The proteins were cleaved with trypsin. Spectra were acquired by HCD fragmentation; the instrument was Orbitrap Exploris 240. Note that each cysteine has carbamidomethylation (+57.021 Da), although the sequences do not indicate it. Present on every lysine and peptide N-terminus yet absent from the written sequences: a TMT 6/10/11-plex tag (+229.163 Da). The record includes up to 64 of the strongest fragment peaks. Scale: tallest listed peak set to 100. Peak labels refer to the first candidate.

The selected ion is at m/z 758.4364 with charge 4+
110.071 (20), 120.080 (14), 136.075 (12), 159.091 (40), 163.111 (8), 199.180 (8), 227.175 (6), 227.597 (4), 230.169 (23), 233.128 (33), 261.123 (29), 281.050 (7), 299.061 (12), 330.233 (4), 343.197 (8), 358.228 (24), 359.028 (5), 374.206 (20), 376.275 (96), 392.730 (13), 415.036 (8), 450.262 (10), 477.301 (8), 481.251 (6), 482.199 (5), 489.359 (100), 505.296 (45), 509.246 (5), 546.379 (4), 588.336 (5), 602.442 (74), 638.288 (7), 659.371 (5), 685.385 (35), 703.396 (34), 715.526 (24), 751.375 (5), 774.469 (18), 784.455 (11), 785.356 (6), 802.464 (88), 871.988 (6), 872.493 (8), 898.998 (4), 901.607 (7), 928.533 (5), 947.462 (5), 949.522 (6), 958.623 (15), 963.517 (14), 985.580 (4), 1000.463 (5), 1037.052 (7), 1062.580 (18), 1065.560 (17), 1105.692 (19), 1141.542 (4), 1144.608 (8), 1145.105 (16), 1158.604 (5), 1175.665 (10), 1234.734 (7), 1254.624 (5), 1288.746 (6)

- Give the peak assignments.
  110.071: H immonium | 120.080: F immonium | 136.075: Y immonium | 159.091: W immonium | 199.180: internal LL-CO | 227.175: internal LL | 230.169: cleaved tag | 233.128: internal PY-CO | 261.123: internal PY | 330.233: a1+ | 358.228: b1+ | 374.206: internal PYL | 376.275: y1+ | 477.301: a2+ | 482.199: internal TNHE | 489.359: y2+ | 505.296: b2+ | 602.442: y3+ | 685.385: b4-H2O+ | 703.396: b4+ | 715.526: y4+ | 774.469: a5+ | 784.455: b5-H2O+ | 802.464: b5+ | 871.988: y13++ | 872.493: y13++ 13C | 898.998: b14++ | 901.607: y5+ | 928.533: y14++ | 958.623: y6+ | 963.517: b15++ | 1037.052: b16++ | 1062.580: b7+ | 1065.560: b17++ | 1105.692: y7+ | 1158.604: b18++ | 1175.665: b8+ | 1234.734: y8+ | 1288.746: b9+

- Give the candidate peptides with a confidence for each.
  * QFPTVPYLLGVTNHEFGWLLLK - 0.99

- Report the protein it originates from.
  Carboxylesterase 3A (Ces3a, Q63880), residues 333 to 354; it is shared, with other genes numbering 1.

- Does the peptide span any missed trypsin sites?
  No.